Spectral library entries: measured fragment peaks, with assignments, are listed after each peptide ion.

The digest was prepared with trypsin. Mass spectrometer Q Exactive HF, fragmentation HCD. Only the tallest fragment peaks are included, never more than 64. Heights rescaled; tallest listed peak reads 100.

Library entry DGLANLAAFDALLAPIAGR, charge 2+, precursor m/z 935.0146
101.071 10
120.081 24 immonium F
129.102 12
136.075 15
143.118 9 int. GL-CO
147.112 7
158.092 12 y1-NH3
169.096 6 int. AP
171.112 13 int. GL
173.055 6 b2
175.118 24 y1
183.149 13 int. PI-CO
185.128 10 int. LA
186.087 18 int. AN
193.097 8
197.128 10
200.138 10 int. NL-CO
201.123 8
211.143 11 int. PI
228.133 19 int. NL
232.140 15 y2
240.133 8
242.149 10 int. GLA
244.093 13
254.150 11
258.144 18 a3
282.180 8 int. LAP
286.138 48 b3
299.170 18 int. LAN
301.186 7
303.176 16 y3
311.170 7
325.185 8
339.165 8 b4-H2O
353.181 8
354.201 7
357.175 18 b4
370.207 9 int. ANLA
425.238 7
426.195 12
454.190 24 b5-NH3
471.216 11 b5
496.288 13 y5-NH3
513.313 94 y5
521.268 8
539.283 15
567.267 16
584.361 56
610.318 15
638.314 24 b7-NH3
655.337 10 b7
697.435 37 y7
709.353 13 b8-NH3
726.373 7 b8
810.517 26 y8
881.553 53 y9
996.581 47 y10
1059.500 7 b11
1143.648 76 y11
1214.684 100 y12
1216.669 7
1285.722 99 y13
1398.812 21 y14
1512.853 14 y15
How sure: 99%

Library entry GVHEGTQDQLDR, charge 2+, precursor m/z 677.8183
101.071 5 immonium Q
110.071 100 immonium H
112.087 4 immonium R-NH3
116.070 3
120.080 5
129.102 36 a2
130.086 5
138.065 4
143.117 13
147.112 11
157.097 5 b2
158.091 4 y1-NH3
166.061 3
166.085 8
171.112 5
175.118 46 y1
185.091 4
203.101 5
221.103 4
226.118 4
228.133 6
231.124 3
237.134 3 int. VH
239.113 12 int. HE-CO
244.092 4 int. QD
244.130 3
249.097 10 int. HE-H2O
259.119 3
261.156 3
262.139 12
266.161 3 a3
267.108 23 int. HE
273.117 3 y2-NH3
276.144 33 b3-H2O
290.144 4 y2
294.154 39 b3
298.175 16
306.121 3
316.185 7
361.208 7
395.202 4 a4
423.197 10 b4
475.292 4
480.224 3
531.287 21 y4
581.758 4 b11-H2O 2+
590.768 5 b11 2+
599.773 33 y10 2+
646.313 5 y5
660.298 6
668.834 2
738.326 2
774.372 6 y6
813.390 2
875.417 7 y7
876.445 3
915.445 3
932.439 52 y8
934.464 3
1025.455 8
1043.473 8 y9-H2O
1044.459 4 y9-NH3
1061.482 44 y9
1198.541 4 y10
How sure: 99%

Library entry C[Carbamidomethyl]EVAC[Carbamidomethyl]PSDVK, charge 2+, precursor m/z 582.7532
101.071 33
102.055 18 immonium E
104.053 7
110.071 65
112.087 8
120.081 20
127.086 8
129.066 11
129.102 100 y1-H2O
130.086 39 y1-NH3
133.042 37 a1
136.075 25
141.065 9
141.102 14
143.117 48
144.076 16
147.112 57 y1
158.092 11
159.076 9
161.037 8
167.092 48
169.097 10
171.076 13
172.116 10
173.091 11
173.128 8
175.118 44
183.112 10
184.071 7
185.164 10
186.122 11
189.098 12
198.087 9
199.052 15
199.070 20
199.180 30
201.086 8
201.123 8
204.134 25
217.136 30
221.127 11
240.133 9
242.149 9
246.180 28 y2
248.159 9
249.122 12
262.084 46 a2
280.176 26
290.079 50 b2
300.119 19 int. PSD
308.170 25
335.173 17
371.192 9
389.147 17 b3
399.187 10 int. PSDV
403.244 8
436.762 21
545.293 35 y5
627.346 14
705.319 12 y6
776.358 19 y7
875.422 21 y8
918.488 10
1007.562 10
How sure: 99%

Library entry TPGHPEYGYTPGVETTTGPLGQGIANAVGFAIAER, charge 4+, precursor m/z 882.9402
101.071 9 immonium Q
110.072 16 immonium H
120.081 43 immonium F
129.102 23
130.086 9
136.076 41 immonium Y
143.118 13
147.113 18
155.081 25 int. PG
158.092 9 y1-NH3
159.091 10
171.113 16 a2
175.119 32 y1
183.149 11
185.092 14
186.087 18 int. GQ
199.107 11 b2
199.180 16
200.139 12
201.124 9 int. VE-CO
212.102 17
215.138 10
226.154 15
228.133 9 a3
229.117 12 int. VE
246.180 9
254.149 19 int. PGV
257.124 8 int. ANA
268.164 11 int. GPL
272.124 18
286.138 23 int. GVE
304.162 10 y2
339.201 8
357.213 13
375.199 22 y3
383.192 25 int. PGVE
385.209 8 int. AIAE
393.187 12 b4
466.228 8
488.284 15 y4
559.320 20 y5
671.861 9
706.390 13 y6
736.906 10
743.335 10 b14 2+
751.395 8
763.409 100 y7
768.903 44
769.404 60
788.429 8
842.470 8 y17 2+
862.477 50 y8
933.519 14 y9
1002.422 19 b9
1047.558 31 y10
1085.464 18 b10-H2O
1103.477 43 b10
1118.594 38 y11
1231.641 17
1257.546 9 b12
1288.698 11 y13
1378.702 12
1379.695 16
1473.783 8 y15
How sure: 99%